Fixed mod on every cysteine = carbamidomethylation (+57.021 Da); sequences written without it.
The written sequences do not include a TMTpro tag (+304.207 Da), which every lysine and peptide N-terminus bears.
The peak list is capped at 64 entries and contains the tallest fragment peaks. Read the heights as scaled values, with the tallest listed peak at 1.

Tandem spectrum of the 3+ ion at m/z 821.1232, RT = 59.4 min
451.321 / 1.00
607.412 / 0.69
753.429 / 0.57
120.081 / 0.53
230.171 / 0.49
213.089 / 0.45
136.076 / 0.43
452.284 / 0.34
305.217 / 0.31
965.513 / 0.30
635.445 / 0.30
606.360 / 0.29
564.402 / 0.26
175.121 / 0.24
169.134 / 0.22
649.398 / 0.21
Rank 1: FPGFPDLYEPVMEAIK
Confidence: 90%
Modifications: only the fixed ones
Monoisotopic mass: 2460.3260 Da
Error: +8.8 ppm
Bond coverage: 7 of 15
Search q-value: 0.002
Protein's organism: Mus musculus
Order not fixed by the main ion series: P2-G3, P5-D6, L7-E13
What each peak is: y1 at 451.321, y2 at 564.402, y3 at 635.445, b1 at 452.284, b3 at 606.360, b4 at 753.429, b6 at 965.513, internal PD at 213.089, Imm-F at 120.081, Imm-Y at 136.076, whole tag at 305.217

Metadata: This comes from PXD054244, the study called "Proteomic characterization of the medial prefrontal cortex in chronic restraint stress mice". Sampled organism(s): Mus musculus. Sample conditions: material: medial prefrontal cortex. The digestion used trypsin. Source instrument: Orbitrap Fusion Lumos.